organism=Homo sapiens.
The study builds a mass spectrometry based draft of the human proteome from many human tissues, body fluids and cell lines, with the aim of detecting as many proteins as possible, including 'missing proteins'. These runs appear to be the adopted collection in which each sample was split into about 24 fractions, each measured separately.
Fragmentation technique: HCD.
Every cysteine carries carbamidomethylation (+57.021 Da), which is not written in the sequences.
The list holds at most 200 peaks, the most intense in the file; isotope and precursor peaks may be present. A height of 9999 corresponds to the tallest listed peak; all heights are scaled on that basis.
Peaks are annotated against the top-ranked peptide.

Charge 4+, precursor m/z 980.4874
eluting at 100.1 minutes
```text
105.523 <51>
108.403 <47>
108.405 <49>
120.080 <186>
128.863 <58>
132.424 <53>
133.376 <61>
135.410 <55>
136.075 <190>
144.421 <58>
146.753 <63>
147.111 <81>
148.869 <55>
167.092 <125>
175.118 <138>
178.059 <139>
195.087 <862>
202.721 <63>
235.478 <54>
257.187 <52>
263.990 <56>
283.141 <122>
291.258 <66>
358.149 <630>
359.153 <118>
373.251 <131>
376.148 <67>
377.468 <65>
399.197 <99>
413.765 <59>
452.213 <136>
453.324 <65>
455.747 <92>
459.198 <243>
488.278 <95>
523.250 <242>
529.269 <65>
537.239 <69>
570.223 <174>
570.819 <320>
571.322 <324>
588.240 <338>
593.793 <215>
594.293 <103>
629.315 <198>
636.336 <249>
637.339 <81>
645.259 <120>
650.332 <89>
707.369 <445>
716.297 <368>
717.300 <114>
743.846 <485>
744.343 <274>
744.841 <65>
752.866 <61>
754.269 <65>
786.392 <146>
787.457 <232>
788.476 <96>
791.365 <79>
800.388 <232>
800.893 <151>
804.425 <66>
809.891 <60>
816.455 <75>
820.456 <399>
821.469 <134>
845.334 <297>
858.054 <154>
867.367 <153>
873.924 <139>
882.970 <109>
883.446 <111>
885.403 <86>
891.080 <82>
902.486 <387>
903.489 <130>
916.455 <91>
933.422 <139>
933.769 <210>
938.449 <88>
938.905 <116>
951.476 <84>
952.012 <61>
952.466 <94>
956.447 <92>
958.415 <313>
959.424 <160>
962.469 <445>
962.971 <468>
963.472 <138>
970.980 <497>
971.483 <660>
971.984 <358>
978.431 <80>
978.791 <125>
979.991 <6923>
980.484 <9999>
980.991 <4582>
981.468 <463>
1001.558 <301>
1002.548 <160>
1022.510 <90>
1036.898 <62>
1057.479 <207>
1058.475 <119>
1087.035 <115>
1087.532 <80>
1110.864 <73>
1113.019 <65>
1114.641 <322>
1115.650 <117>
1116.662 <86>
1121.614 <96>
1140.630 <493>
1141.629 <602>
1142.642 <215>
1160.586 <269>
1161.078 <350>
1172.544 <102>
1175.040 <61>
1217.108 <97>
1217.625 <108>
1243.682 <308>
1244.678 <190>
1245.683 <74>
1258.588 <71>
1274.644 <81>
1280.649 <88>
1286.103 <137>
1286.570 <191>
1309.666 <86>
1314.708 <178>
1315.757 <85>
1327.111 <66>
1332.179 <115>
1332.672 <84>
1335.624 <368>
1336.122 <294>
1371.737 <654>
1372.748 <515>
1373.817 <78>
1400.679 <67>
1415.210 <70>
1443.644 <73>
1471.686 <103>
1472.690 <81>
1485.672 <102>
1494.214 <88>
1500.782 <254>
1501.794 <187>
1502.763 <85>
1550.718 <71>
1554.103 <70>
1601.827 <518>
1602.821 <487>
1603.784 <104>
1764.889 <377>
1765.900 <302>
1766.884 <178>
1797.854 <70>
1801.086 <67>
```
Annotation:
| m/z | ion |
|---|---|
| 175.118 | y1 +R |
| 373.251 | y3 +VV |
| 488.278 | y4 +D |
| 787.457 | y7 +SVL |
| 902.486 | y8 +D |
| 1001.558 | y9 +V |
| 1114.641 | y10 +L |
| 1243.682 | y11 +E |
| 1314.708 | y12 +A |
| 1371.737 | y13 +G |
| 1500.782 | y14 +E |
| 1601.827 | y15 +T |
| 1764.889 | y16 +Y |
| 951.476 | y17^2 +H |
| 970.980 | y18-18^2 |
| 971.483 | y18-17^2 |
| 980.484 | parent^4 |
| 358.149 | int(GHY) |
| 359.153 | int(TEGA) |
| 459.198 | int(GHYT) |
| 120.080 | imm. F |
| 136.075 | imm. Y |
| 903.489 | y8 13C |
| 971.984 | y18-17^2 13C |
| 1115.650 | y10 13C |
| 1116.662 | y10 13C2 |
| 1244.678 | y11 13C |
| 1245.683 | y11 13C2 |
| 1372.748 | y13 13C |
| 1501.794 | y14 13C |
| 1602.821 | y15 13C |
| 1765.900 | y16 13C |
Putative peptide: RPDNFIFGQSGAGNNWAKGHYTEGAELVDSVLDVVR
Confidence in the match: probable, 90%
Also possible: none close
Mods: none
Elemental formula: C173H260N50O55
Mass error: +3.1 ppm
Matched intensity: 38%
Bonds covered: 14 of 35
Protein: Tubulin beta-3 chain (TUBB3, Q13509)
Position in protein: 86-121
Looks chimeric with: YGVKPHDIFEANDLFENTNHTQVQSTLLALASM[Oxidation]AK/4 at m/z 980.49, with y1 147.111, y4 452.213, y5 523.250, y6 636.336, y7 707.369, y8 820.456, y11 1121.614